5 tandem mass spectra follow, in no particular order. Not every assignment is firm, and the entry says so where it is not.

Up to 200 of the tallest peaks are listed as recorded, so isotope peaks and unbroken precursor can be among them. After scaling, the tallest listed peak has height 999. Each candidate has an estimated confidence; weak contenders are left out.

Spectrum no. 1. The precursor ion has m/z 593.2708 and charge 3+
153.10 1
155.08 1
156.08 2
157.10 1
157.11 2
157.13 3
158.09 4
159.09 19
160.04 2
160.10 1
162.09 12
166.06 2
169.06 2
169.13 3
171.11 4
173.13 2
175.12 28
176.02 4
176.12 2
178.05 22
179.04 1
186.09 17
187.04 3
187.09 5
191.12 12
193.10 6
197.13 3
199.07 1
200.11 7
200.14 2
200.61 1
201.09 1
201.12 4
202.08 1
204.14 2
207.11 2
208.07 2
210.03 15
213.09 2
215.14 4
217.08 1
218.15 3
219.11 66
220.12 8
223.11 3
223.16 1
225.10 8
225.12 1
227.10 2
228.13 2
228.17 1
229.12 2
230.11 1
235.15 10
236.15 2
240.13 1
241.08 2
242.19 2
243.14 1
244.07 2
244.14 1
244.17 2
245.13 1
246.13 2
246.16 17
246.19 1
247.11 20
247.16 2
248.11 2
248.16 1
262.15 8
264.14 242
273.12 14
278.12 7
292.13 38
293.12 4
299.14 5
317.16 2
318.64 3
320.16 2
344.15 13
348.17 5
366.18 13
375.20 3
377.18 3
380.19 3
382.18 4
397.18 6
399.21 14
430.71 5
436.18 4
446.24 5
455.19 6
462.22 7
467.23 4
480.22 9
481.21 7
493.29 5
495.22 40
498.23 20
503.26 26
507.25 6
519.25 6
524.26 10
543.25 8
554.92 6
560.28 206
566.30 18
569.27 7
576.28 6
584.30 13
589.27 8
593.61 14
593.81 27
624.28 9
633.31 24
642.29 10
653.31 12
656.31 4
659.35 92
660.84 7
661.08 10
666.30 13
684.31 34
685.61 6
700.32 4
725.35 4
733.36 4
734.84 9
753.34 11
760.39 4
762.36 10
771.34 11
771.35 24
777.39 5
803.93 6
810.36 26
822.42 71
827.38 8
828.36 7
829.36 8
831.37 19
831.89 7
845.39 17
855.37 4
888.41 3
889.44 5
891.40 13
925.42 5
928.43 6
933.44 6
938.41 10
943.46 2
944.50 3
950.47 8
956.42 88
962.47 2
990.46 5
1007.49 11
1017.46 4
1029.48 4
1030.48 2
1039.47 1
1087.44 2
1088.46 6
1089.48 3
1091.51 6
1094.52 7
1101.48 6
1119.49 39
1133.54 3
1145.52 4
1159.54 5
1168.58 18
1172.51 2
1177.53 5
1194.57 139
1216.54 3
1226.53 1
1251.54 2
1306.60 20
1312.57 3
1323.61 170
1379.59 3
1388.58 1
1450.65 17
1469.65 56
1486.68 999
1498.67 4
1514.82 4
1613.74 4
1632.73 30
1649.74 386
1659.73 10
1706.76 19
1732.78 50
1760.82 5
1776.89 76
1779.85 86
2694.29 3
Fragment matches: 175.12 y1 +R, 262.15 y2 +S, 399.21 y3 +H, 200.11 y3(2+), 633.31 y5 +AY, 317.16 y5(2+), 762.36 y6 +E, 891.40 y7 +E, 524.26 y8(2+) +R, 1194.57 y9 +F, 1323.61 y10 +E, 1486.68 y11 +Y, 1649.74 y12 +Y, 292.13 b2 +(cam)-AY, 455.19 b3 +Y, 1216.54 b9, 1379.59 b10 +Y, 157.11 y1-H2O, 158.09 y1-NH3, 245.13 y2-NH3, 382.18 y3-NH3, 589.27 y9-NH3(2+), 1306.60 y10-NH3, 653.31 y10-H2O(2+), 1469.65 y11-NH3, 734.84 y11-H2O(2+), 1632.73 y12-NH3, 264.14 a2, 201.09 internal EA, 225.10 internal HS, 176.12 y1 isotope, 200.61 y3(2+) isotope
Possible peptides: {"(cam)-AYYEFREEAYHSR": "leaning, 65%", "something unlisted": "doubtful, 35%"}

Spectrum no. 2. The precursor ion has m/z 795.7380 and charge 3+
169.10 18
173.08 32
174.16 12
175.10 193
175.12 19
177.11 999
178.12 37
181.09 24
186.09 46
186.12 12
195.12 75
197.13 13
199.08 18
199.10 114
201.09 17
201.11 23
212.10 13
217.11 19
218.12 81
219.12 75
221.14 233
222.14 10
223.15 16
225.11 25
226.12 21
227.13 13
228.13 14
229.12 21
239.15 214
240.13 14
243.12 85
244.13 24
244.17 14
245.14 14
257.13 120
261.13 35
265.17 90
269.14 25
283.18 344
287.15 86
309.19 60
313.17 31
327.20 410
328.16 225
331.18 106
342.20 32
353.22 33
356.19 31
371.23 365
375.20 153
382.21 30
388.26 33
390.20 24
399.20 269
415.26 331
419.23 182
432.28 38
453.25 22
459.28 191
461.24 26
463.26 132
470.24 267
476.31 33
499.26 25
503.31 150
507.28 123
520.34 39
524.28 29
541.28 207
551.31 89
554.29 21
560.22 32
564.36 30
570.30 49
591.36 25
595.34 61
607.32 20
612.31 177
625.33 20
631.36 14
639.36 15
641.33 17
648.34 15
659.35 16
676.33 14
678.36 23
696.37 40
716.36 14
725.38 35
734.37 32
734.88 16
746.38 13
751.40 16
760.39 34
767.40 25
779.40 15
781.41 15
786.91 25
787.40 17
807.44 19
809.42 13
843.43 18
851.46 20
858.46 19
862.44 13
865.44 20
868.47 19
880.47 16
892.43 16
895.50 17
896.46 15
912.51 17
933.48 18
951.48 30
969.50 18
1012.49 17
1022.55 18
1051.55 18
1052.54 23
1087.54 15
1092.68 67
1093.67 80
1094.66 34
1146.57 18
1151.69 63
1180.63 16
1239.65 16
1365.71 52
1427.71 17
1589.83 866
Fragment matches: no ion series assigned
Possible peptides: unassigned

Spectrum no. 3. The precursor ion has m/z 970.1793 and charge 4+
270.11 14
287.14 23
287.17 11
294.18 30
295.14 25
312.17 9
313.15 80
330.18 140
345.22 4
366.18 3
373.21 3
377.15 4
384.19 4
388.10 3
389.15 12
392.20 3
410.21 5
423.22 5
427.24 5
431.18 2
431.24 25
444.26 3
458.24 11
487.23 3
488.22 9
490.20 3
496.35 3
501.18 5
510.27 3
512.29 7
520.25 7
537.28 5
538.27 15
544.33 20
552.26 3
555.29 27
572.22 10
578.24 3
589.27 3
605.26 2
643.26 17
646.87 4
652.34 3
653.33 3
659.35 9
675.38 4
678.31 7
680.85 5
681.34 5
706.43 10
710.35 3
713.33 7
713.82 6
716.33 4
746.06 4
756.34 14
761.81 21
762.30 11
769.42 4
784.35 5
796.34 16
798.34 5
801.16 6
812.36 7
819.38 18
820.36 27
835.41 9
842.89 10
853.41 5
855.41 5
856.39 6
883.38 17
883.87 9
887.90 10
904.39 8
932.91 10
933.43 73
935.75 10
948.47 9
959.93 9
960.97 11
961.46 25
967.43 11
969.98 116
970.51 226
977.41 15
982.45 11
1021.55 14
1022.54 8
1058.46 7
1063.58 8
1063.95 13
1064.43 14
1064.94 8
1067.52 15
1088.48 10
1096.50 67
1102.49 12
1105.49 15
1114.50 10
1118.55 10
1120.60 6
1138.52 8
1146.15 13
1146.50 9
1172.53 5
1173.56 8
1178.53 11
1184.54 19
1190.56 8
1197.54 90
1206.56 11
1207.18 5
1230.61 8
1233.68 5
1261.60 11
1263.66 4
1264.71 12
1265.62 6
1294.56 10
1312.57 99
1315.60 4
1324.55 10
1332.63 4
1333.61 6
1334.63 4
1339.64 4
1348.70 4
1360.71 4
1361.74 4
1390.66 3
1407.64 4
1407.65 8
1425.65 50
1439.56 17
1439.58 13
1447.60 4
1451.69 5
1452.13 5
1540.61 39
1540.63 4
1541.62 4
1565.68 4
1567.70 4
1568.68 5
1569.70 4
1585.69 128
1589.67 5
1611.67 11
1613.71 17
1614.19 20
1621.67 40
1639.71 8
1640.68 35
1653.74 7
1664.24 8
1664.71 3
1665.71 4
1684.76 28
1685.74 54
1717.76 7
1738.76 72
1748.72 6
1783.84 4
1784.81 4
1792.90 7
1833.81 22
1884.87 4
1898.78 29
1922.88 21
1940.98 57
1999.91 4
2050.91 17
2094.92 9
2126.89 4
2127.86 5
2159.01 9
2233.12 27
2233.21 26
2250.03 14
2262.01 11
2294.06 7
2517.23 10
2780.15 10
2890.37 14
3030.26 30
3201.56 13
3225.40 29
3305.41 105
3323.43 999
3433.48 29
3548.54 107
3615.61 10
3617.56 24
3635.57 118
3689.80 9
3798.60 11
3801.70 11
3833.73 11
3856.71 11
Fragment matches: 294.18 y2 +FK, 431.24 y3 +H, 544.33 y4 +L, 659.35 y5 +D, 819.38 y6 +C(cam), 933.43 y7 +N, 1096.50 y8 +Y, 1197.54 y9 +T, 1312.57 y10 +D, 1425.65 y11 +L, 713.33 y11(2+), 1585.69 y12 +C(cam), 1684.76 y13 +V, 842.89 y13(2+), 1783.84 y14 +V, 1884.87 y15 +T, 1999.91 y16 +D, 2262.01 y18 +FD, 3030.26 y24, 3323.43 y27 +PPV, 3548.54 y29 +PQ, 3635.57 y30 +S, 330.18 b3 +AK(carb)S, 427.24 b4 +P, 555.29 b5 +Q, 652.34 b6 +P, 1294.56 y10-H2O, 1407.64 y11-H2O, 784.35 y12-H2O(2+), 3305.41 y27-H2O, 3433.48 y28-H2O, 3617.56 y30-H2O, 312.17 b3-H2O, 313.15 b3-NH3, 410.21 b4-NH3, 537.28 b5-H2O, 538.27 b5-NH3, 1332.63 b12-H2O, 1333.61 b12-NH3, 1088.48 b19-H2O(2+), 1138.52 b20-NH3(2+), 366.18 internal DLH, 423.22 internal PPVE, 431.18 internal DDTV, 488.22 internal VC(cam)LD
Possible peptides: {"AK(carb)SPQPPVEEEDEHFDDTVVC(cam)LDTYNC(cam)DLHFK": "leaning, 70%", "(carb)-AKSPQPPVEEEDEHFDDTVVC(cam)LDTYNC(cam)DLHFK": "doubtful, 20%"}
These differ only in where the modification sits.

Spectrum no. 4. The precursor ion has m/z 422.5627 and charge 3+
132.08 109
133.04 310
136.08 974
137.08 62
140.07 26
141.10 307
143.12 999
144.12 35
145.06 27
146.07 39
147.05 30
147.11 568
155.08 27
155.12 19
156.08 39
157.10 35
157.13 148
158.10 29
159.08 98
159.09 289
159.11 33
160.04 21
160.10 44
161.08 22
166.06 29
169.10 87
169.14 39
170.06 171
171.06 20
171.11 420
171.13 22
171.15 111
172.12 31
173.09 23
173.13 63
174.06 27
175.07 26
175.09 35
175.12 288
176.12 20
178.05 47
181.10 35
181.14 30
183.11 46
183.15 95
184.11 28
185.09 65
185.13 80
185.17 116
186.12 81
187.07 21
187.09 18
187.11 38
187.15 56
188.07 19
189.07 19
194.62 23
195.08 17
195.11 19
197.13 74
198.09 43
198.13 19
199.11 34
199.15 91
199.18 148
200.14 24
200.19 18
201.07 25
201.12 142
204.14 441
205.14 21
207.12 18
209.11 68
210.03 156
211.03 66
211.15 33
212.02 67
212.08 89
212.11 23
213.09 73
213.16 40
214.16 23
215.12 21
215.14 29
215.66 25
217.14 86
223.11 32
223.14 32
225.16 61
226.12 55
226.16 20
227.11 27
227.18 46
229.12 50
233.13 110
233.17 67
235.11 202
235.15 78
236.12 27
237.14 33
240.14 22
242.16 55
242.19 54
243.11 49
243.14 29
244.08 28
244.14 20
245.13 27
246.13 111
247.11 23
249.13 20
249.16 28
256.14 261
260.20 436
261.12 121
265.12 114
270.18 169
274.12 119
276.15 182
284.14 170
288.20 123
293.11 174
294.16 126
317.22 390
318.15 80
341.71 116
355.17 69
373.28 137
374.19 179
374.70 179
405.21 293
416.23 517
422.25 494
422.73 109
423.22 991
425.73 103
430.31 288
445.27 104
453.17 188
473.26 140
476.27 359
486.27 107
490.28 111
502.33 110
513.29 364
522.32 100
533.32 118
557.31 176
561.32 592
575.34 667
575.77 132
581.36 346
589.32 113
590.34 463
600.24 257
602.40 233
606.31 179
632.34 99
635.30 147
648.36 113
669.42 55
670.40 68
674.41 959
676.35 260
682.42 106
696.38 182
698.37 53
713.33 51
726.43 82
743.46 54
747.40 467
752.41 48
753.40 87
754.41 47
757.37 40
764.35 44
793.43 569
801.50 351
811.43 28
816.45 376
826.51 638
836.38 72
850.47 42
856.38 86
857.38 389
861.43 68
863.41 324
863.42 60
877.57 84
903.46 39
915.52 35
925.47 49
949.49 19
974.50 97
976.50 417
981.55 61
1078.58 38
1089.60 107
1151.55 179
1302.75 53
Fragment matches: 147.11 y1 +K, 260.20 y2 +I, 373.28 y3 +I, 187.15 y3(2+), 533.32 y4 +C(cam), 696.38 y5 +Y, 793.43 y6 +P, 186.12 b1 +(cam)-K, 374.19 b3 +MG, 473.26 b4 +V, 242.19 y2-H2O, 133.04 immonium C(cam), 136.08 immonium Y, 137.08 immonium Y isotope
Possible peptides: {"(cam)-KMGVPYC(cam)IIK": "doubtful, 20%", "K(cam)MGVPYC(cam)IIK": "doubtful, 15%", "KMGVPYC(cam)IIK(cam)": "doubtful, 5%", "something unlisted": "tentative, 60%"}
These differ only in where the modification sits.

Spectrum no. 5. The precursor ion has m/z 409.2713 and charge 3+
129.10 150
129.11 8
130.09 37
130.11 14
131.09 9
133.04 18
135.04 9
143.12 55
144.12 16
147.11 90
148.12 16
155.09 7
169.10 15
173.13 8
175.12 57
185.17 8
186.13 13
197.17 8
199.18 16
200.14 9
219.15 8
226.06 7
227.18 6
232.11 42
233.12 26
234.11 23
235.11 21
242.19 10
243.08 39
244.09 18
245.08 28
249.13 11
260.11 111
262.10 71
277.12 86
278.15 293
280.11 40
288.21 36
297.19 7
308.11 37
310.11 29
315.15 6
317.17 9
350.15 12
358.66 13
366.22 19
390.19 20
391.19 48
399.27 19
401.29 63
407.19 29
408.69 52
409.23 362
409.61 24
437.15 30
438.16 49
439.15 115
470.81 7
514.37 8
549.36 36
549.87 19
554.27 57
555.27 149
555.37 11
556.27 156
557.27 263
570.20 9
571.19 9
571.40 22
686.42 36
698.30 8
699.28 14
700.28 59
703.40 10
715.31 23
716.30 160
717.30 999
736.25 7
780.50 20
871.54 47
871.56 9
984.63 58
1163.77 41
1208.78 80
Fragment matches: 175.12 y1 +R, 288.21 y2 +I, 401.29 y3 +I, 514.37 y4 +L, 571.40 y5 +G, 686.42 y6 +D, 871.54 y7 +K(cam), 984.63 y8 +I, 549.36 y9(2+) +L, 242.19 b2 +KL, 129.11 immonium R
Possible peptides: {"KLIK(cam)DGLIIR": "tentative, 40%", "something unlisted": "tentative, 60%"}

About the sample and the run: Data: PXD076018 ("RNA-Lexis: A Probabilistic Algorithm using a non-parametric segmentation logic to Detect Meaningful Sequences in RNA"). Source organism: Homo sapiens. The sample was digested using trypsin. Data were collected on Orbitrap Exploris 480. Fragment m/z values are singly charged equivalents where a charge could be assigned, and as recorded otherwise.